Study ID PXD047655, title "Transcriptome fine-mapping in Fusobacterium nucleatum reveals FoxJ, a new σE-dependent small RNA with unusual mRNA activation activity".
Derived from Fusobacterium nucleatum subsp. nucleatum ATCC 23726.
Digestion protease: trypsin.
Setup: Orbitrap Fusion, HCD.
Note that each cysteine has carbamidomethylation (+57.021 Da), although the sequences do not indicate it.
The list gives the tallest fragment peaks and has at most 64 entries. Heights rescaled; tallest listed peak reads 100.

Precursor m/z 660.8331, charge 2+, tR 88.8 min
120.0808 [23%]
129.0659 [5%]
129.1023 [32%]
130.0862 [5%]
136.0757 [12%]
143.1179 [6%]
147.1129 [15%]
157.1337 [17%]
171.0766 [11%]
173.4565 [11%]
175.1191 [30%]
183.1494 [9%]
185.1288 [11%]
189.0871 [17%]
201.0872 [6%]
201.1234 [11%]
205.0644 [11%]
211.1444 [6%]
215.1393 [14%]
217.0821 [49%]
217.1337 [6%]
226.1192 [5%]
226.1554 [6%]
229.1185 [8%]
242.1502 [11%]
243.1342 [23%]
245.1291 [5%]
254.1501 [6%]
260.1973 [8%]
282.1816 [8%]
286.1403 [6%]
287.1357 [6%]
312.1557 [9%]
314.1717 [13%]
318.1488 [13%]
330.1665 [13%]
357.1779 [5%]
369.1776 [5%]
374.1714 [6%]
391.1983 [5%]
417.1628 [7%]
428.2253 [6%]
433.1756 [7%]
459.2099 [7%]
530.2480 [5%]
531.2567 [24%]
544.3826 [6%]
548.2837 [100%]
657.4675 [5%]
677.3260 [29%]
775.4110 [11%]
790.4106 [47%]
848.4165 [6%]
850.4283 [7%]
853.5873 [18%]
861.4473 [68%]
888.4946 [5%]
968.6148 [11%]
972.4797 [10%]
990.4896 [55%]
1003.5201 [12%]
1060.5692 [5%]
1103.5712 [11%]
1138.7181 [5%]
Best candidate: M[Oxidation]GIDLLSFSGHK
Match confidence: very likely, 90%
Mods: oxidation on M1
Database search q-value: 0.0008
Source protein: Cysteine desulfurase (nifS, D5RE20)
Organism: Fusobacterium nucleatum
Ions assigned: 120.0808 F immonium | 129.1023 y1-H2O | 130.0862 y1-NH3 | 147.1129 y1 | 205.0644 b2 | 254.1501 b3-CH4SO | 318.1488 b3 | 369.1776 b4-CH4SO | 428.2253 y4 | 433.1756 b4 | 775.4110 y7 | 888.4946 y8 | 1003.5201 y9
Another precursor seems to contribute: TDIEALEPFER, 2+, precursor 660.33. Ions: 175.1191 y1 | 217.0821 b2 | 330.1665 b3 | 459.2099 b4 | 530.2480 b5 | 548.2837 y4 | 677.3260 y5 | 790.4106 y6 | 861.4473 y7 | 990.4896 y8 | 1103.5712 y9